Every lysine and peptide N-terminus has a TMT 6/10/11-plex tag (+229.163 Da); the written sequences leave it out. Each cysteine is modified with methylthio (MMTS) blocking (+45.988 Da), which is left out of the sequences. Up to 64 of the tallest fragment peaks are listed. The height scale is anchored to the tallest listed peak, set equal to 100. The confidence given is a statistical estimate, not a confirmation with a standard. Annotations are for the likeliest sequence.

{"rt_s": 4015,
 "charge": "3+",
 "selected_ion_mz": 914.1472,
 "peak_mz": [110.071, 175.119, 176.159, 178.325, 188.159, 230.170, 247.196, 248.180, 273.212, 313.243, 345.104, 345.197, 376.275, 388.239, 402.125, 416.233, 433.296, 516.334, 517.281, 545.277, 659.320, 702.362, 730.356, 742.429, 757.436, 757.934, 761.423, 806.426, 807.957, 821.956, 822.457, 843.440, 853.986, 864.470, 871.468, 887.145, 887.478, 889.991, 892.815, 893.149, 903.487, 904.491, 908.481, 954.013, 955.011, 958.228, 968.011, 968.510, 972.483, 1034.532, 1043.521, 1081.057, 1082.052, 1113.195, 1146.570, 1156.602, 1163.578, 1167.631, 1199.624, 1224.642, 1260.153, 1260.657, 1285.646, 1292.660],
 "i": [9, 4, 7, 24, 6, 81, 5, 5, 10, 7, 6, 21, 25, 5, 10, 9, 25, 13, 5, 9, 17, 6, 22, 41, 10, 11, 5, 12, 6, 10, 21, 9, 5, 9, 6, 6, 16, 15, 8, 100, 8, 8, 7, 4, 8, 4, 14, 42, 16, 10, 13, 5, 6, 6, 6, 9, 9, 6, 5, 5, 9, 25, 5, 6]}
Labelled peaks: 376.28 [y1], 433.30 [y2], 806.43 [y5], 345.20 [b1], 416.23 [b2], 545.28 [b3], 659.32 [b4], 730.36 [b5], 843.44 [b6], 972.48 [b7], 1043.52 [b8], 1156.60 [b9], 757.44 [b10(2+)], 821.96 [b11(2+)], 903.49 [b12(2+)], 968.01 [b13(2+)], 1081.06 [b15(2+)], 516.33 [y3-64], 742.43 [y5-64], 871.47 [y6-64], 1034.53 [y7-64], 1163.58 [y8-64], 388.24 [a2], 517.28 [a3], 702.36 [a5], 892.82 [precursor-64(3+)], 230.17 [cleaved tag], 757.93 [b10(2+)+i]
Sequence: N(+0.98)AENAIEALKEYEPEM(+15.99)GK
Match probability: 0.99
PTMs: deamidation on N1 and oxidation on M16
Precursor mass error: -1.7 ppm
Explained intensity: 50%
Backbone bonds with an ion: 16 of 17
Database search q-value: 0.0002
Neutral mass: 2739.420 Da

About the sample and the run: The sample was sourced from Mus musculus. Digested with trypsin. Note that the instrument was Orbitrap Fusion Lumos.